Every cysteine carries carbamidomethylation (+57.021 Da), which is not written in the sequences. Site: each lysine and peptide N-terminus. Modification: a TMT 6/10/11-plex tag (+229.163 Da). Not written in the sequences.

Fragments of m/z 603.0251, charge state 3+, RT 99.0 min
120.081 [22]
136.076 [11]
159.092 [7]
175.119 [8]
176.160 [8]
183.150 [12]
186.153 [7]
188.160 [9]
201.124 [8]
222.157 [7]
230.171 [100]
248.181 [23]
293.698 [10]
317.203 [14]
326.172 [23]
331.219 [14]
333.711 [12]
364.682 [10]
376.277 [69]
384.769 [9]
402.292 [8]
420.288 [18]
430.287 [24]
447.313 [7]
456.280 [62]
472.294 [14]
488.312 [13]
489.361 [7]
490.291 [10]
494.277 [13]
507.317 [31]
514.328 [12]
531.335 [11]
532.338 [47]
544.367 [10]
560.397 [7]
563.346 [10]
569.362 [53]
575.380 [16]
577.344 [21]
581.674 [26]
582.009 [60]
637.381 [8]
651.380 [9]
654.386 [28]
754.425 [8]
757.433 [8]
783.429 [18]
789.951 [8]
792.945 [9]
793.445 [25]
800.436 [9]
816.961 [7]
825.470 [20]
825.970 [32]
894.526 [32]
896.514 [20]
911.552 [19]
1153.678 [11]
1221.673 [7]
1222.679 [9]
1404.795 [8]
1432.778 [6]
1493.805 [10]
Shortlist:
1. SLRPLDLEFMK [fair, 65%]
2. SLRPLDIEFMK [speculative, 35%]
The sequence fits with Ile and with Leu.
Precursor neutral mass: 1806.053 Da
Assigned peaks (best match): 376.277 [y1], 507.317 [y2], 654.386 [y3], 783.429 [y4], 896.514 [y5], 1221.673 [y8], 317.203 [b1], 430.287 [b2], 293.698 [b3++], 911.552 [b6], 456.280 [b6++], 1153.678 [b8], 577.344 [b8++], 490.291 [y2-NH3], 569.362 [b3-NH3], 333.711 [b4-NH3++], 894.526 [b6-NH3], 402.292 [a2], 326.172 [internal PLD], 120.081 [Imm-F], 230.171 [intact tag], 1222.679 [y8 isotope]

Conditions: Material from Mus musculus was analysed. Proteins were proteolysed with trypsin. Recorded on Orbitrap Fusion Lumos.